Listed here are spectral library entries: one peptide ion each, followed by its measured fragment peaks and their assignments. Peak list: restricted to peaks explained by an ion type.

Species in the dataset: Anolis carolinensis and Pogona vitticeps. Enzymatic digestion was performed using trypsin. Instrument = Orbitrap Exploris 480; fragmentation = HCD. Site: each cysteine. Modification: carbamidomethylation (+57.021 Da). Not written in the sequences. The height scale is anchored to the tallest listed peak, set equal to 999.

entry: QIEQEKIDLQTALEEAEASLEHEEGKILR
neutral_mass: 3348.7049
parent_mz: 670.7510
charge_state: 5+
mz: [145.10, 173.09, 175.12, 183.08, 201.09, 201.12, 214.16, 215.14, 225.12, 229.12, 241.08, 242.15, 243.13, 259.09, 288.20, 312.12, 330.13, 354.17, 372.18, 401.29, 461.25, 483.75, 491.28, 504.27, 527.95, 547.30, 549.30, 555.80, 586.41, 604.32, 604.82, 610.29, 611.27, 612.35, 613.33, 628.30, 654.85, 655.86, 663.85, 664.35, 690.36, 691.38, 699.37, 715.46, 738.39, 747.39, 755.90, 791.42, 811.43, 820.43, 844.49, 846.94, 852.44, 855.94, 875.95, 911.46, 920.46, 967.48, 977.00, 977.51, 981.55, 984.50, 1012.52, 1063.05, 1080.56, 1097.59, 1110.60, 1223.67, 1310.70, 1381.73]
relInt: [53, 132, 109, 55, 147, 74, 237, 78, 55, 52, 60, 146, 164, 108, 56, 55, 60, 57, 51, 65, 124, 64, 257, 52, 51, 59, 61, 181, 104, 52, 65, 63, 73, 189, 153, 64, 208, 744, 62, 72, 246, 999, 183, 129, 57, 281, 710, 729, 87, 55, 208, 220, 54, 598, 79, 195, 439, 188, 189, 250, 260, 55, 61, 55, 66, 67, 163, 83, 69, 58]
assignment: ["internal-TA-CO", "internal-TA", "y1", "internal-EA-H2O", "internal-EA", "internal-SL", "a2", "internal-IE-CO", "b2-NH3", "internal-ID", "internal-EE-H2O", "b2", "internal-IE", "internal-EE", "y2", "internal-EEA-H2O", "internal-EEA", "b3-NH3", "internal-LEE", "y3", "y12+++", "b8-H2O++", "y8++", "y13+++", "y14+++", "y9-NH3++", "b9++", "y9++", "y5", "b10-H2O++", "b10-NH3++", "b5-H2O", "b5-NH3", "y10++", "b10++", "b5", "b11-H2O++", "y11++", "b11++", "b11++ isotope", "b12-H2O++", "y12++", "b12++", "y6", "b6-H2O", "b13-NH3++", "b13++", "y14++", "b14-H2O++", "b14++", "y7", "y15-H2O++", "b7-NH3", "y15++", "b15-H2O++", "b16-H2O++", "b16++", "b8-NH3", "y17++", "y17++ isotope", "y8", "b8", "y18++", "y19++", "b9-NH3", "b9", "y9", "y10", "y11", "y12"]
How sure: near certain

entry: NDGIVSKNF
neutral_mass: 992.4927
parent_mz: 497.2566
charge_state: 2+
mz: [120.08, 166.09, 187.11, 198.13, 202.08, 216.14, 230.08, 280.13, 287.10, 330.18, 372.19, 400.18, 408.23, 429.25, 495.26, 594.33]
relInt: [539, 128, 189, 135, 220, 327, 999, 160, 528, 159, 109, 145, 145, 110, 287, 421]
assignment: ["immonium F", "y1", "internal-VS", "internal-SK-H2O", "a2", "internal-SK", "b2", "y2", "b3", "internal-SKN", "a4", "b4", "y3", "internal-VSKN", "y4", "y5"]
How sure: near certain

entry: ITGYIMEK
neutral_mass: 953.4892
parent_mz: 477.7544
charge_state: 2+
mz: [129.10, 130.09, 136.08, 147.11, 187.14, 215.14, 221.09, 245.13, 258.15, 276.16, 322.14, 334.18, 374.17, 407.20, 435.23, 520.28, 683.35, 740.37, 841.42]
relInt: [227, 62, 541, 177, 665, 238, 120, 59, 128, 183, 269, 277, 98, 514, 146, 233, 135, 830, 999]
assignment: ["y1-H2O", "y1-NH3", "immonium Y", "y1", "a2", "b2", "internal-GY", "internal-IM", "y2-H2O", "y2", "internal-TGY", "internal-GYI", "internal-IME", "y3", "b4", "y4", "y5", "y6", "y7"]
How sure: near certain

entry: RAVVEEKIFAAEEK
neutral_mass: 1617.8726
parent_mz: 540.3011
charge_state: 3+
mz: [120.08, 129.10, 130.09, 147.11, 258.15, 276.16, 327.22, 426.28, 454.27, 463.28, 476.24, 547.27, 555.33, 597.31, 656.38, 684.37, 694.34, 807.43, 812.46]
relInt: [83, 999, 169, 204, 210, 117, 74, 154, 182, 149, 153, 181, 343, 65, 155, 602, 499, 290, 230]
assignment: ["immonium F", "y1-H2O", "y1-NH3", "y1", "y2-H2O", "y2", "b3", "b4", "b8-H2O++", "b8++", "y4", "y5", "b5", "y10++", "a6", "b6", "y6", "y7", "b7"]
How sure: near certain